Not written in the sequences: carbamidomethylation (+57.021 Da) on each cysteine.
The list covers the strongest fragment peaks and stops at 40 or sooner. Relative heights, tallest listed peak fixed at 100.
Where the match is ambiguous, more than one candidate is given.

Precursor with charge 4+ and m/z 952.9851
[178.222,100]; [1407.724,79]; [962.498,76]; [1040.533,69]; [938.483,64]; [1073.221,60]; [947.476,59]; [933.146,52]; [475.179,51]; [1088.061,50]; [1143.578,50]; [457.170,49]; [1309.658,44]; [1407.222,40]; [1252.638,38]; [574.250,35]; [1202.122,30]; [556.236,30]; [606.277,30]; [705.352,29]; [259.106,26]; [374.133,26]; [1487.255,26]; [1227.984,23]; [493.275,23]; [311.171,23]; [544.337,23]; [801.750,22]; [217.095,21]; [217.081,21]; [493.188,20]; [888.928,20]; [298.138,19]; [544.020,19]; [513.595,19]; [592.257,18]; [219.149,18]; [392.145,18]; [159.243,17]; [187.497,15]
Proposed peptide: EFDTVVFSAPVNTVQGPVKTQFGYHLLEVTSRQD
Est. probability: 60%
Peak annotations:
mz,ion
217.081,internal DT
259.106,b2-H2O
311.171,internal PVN
374.133,b3-H2O
392.145,b3
475.179,b4-H2O
493.188,b4
493.275,internal HLLE
574.250,b5-H2O
592.257,b5
606.277,y5
705.352,y6
888.928,y15-NH3++
938.483,y25+++
947.476,y8
1073.221,y29+++
1088.061,y19++
1143.578,y20-NH3++
1407.222,y25++
1407.724,y25++ isotope

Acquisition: Digested with trypsin. How were the spectra acquired? On Orbitrap Fusion Lumos, using HCD.